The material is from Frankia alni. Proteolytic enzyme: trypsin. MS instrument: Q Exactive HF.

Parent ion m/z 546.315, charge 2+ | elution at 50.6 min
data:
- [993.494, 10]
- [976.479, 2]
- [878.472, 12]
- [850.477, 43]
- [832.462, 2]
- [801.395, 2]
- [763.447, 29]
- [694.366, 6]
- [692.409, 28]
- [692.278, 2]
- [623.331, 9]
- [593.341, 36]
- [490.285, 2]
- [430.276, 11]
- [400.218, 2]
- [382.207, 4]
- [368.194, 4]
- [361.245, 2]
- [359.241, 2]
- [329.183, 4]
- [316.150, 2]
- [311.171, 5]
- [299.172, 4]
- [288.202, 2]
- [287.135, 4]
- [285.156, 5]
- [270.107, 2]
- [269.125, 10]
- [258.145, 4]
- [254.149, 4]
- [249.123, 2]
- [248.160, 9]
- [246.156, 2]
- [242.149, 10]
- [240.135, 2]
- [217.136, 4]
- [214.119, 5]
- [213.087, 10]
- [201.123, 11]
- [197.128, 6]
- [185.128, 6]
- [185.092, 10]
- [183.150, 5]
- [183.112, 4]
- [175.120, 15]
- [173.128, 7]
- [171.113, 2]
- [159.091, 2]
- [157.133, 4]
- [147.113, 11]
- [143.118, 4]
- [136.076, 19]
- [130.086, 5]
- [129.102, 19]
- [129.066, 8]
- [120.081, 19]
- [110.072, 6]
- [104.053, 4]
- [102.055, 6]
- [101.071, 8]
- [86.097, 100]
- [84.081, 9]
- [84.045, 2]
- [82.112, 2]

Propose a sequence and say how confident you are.
GALSAVYALAR [0.99]

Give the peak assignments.
imm(L/I) (86.097) | a2 (101.071) | b2 (129.066) | imm(Y) (136.076) | int AV-CO (143.118) | int AL-CO (157.133) | int AV (171.113) | int LS-CO (173.128) | y1 (175.120) | int LS-H2O (183.112) | int AL (185.128) | int LS (201.123) | int SAV-H2O (240.135) | b3 (242.149) | y2 (246.156) | int SAV (258.145) | b4-H2O (311.171) | b4 (329.183) | y3 (359.241) | b5-H2O (382.207) | b5 (400.218) | y4 (430.276) | y5 (593.341) | y6 (692.409) | y7 (763.447) | y8-H2O (832.462) | y8 (850.477)

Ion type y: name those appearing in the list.
y1, y2, y3, y4, y5, y6, y7 and y8.